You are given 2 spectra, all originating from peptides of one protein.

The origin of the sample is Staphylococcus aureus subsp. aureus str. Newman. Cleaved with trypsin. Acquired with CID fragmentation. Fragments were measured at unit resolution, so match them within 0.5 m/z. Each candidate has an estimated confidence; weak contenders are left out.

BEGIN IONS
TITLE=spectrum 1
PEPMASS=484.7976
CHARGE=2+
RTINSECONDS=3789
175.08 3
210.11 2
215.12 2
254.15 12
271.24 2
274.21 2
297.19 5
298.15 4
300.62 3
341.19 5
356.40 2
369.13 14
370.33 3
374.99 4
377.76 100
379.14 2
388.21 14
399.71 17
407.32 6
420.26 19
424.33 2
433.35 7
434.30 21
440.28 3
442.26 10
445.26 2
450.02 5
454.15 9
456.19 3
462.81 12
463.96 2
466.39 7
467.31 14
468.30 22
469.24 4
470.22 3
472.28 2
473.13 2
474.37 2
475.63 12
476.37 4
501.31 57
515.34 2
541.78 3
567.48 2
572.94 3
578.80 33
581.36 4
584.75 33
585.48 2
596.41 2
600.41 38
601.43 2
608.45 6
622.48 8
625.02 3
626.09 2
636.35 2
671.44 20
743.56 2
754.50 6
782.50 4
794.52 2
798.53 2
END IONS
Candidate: TLT[Dehydrated]AVLNVR (prob. 90%)
Marked peaks:
175.08	y1
274.21	y2
388.21	y3
501.31	y4
600.41	y5
671.44	y6
754.50	y7
377.76	y7^2
434.30	y8^2
215.12	b2
298.15	b3
369.13	b4
468.30	b5
581.36	b6
794.52	b8
341.19	a4
440.28	a5
475.63	p-H2O^2
469.24	b5+i
601.43	y5+i

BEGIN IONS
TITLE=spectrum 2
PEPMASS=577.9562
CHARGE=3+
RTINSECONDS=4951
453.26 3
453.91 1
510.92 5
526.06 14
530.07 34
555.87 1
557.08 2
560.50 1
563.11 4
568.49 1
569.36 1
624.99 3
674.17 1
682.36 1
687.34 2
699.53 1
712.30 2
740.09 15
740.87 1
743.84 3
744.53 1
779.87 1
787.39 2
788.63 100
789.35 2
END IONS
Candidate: [Carbamidomethyl]-VPDDLDDFNREIVK (prob. 85%)
Marked peaks:
453.26	y7^2
510.92	y8^2
624.99	y10^2
740.09	y12^2
788.63	y13^2
526.06	y13^3
687.34	b11^2
743.84	b12^2

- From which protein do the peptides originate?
  Uncharacterized protein SAV1875 (SAV1875, P0A0K0).

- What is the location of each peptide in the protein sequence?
  TLTAVLNVR (121-129), VPDDLDDFNREIVK (155-168).

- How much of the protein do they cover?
  The sequence coverage is 23 of 171 residues, equal to 13%.